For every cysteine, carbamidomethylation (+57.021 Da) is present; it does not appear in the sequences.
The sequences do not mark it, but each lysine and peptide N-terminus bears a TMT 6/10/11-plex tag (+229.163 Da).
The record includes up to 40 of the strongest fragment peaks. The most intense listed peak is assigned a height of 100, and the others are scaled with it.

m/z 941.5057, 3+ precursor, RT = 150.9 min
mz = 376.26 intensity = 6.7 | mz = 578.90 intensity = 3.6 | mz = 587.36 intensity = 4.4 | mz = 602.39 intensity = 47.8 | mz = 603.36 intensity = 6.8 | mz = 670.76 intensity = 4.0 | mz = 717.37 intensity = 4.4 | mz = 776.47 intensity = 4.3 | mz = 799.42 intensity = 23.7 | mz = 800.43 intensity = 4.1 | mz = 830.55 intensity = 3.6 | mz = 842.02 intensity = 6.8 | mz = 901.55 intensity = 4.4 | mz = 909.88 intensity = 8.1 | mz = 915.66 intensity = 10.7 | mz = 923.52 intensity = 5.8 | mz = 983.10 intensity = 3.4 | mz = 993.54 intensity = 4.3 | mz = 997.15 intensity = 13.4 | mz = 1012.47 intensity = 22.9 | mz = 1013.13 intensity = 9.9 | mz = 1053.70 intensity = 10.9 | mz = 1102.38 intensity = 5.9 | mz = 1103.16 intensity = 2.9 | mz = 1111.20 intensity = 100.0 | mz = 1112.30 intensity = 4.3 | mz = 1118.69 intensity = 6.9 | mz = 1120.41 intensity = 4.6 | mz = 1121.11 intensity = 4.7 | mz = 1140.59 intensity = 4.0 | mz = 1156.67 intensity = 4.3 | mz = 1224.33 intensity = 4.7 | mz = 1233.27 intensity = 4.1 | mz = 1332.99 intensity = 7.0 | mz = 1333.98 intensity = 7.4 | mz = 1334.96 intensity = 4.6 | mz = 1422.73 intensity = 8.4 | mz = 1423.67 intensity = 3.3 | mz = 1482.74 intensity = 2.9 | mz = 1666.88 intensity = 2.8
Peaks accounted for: 376.26 = y1 | 602.39 = y3 | 717.37 = y4 | 830.55 = y5 | 993.54 = y6 | 1140.59 = y7 | 1482.74 = y10 | 1666.88 = y12 | 1012.47 = y13 2+ | 1118.69 = y15 2+ | 1233.27 = y17 2+ | 587.36 = b3 | 799.42 = b5 | 1156.67 = b6 | 578.90 = b6 2+ | 842.02 = b11 2+ | 915.66 = b12 2+ | 997.15 = b13 2+ | 1053.70 = b14 2+ | 1111.20 = b15 2+ | 603.36 = y3 isotope | 800.43 = b5 isotope
Matches:
#1 QQTPDKPSPNMFYIDPEK: 99%
Modified residues: only the fixed ones
Molecular formula: C119[13C]12H203N26[15N]3O37S
Theoretical neutral mass: 2821.4929 Da
Error: +0.8 ppm
Backbone bonds with an ion: 11 of 17
Order taken from the database: Q2-T3, P4-D5, P7-S8, P9-M11, P16-E17

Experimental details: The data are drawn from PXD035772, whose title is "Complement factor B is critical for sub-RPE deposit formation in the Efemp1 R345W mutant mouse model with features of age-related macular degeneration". This sample is of Mus musculus origin. The peptides result from digestion with trypsin. Acquisition details: instrument Orbitrap Fusion Lumos, fragmentation CID. Fragment m/z values are accurate only to about 0.5.